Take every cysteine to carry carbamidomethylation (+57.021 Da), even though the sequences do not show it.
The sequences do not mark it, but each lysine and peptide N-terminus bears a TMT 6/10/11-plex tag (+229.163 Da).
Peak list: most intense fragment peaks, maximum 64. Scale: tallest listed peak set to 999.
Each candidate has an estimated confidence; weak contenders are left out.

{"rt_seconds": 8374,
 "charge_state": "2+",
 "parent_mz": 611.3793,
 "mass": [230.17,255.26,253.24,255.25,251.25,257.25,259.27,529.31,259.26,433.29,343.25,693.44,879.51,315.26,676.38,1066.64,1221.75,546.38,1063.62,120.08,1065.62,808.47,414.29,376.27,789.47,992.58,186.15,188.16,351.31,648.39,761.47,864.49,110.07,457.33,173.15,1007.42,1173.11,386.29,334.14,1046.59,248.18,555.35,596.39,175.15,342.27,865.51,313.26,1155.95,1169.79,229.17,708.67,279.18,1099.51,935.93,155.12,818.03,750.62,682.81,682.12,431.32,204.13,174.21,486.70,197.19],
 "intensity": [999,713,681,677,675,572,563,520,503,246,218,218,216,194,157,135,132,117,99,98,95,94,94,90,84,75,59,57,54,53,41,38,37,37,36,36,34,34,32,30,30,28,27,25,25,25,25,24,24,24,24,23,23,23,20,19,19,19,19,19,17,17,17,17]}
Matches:
  IADFLGK (confidence 99%)
Modifications: only the fixed ones; Elemental formula: C52[13C]8H98N10[15N]2O14; Calculated monoisotopic mass: 1220.7535 Da; Precursor mass error: -7.7 ppm; Share of listed intensity explained: 39%; Precursor neutral mass: 1220.744 Da; Order not fixed by the main ion series: none
Identified fragments:
ion	m/z
immonium F	120.08
tag ion	230.17
a1	315.26
int(ADF)	334.14
b1	343.25
y1	376.27
a2	386.29
b2	414.29
y2	433.29
b3	529.31
y3	546.38
a4	648.39
b4	676.38
y4	693.44
a5	761.47
b5	789.47
y5	808.47
y6	879.51
p	1221.75

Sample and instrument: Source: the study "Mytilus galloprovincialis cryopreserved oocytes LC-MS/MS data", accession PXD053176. The sample was obtained from Mytilus galloprovincialis. Sample details: material: oocytes; multiplexed conditions: seawater control, DMSO 1.5 M, ethylene glycol 1.5 M, each cryoprotectant with flash freezing or monitored slow freezing; fraction: 7. Proteins were proteolysed with trypsin. Data were collected on LTQ Orbitrap Elite.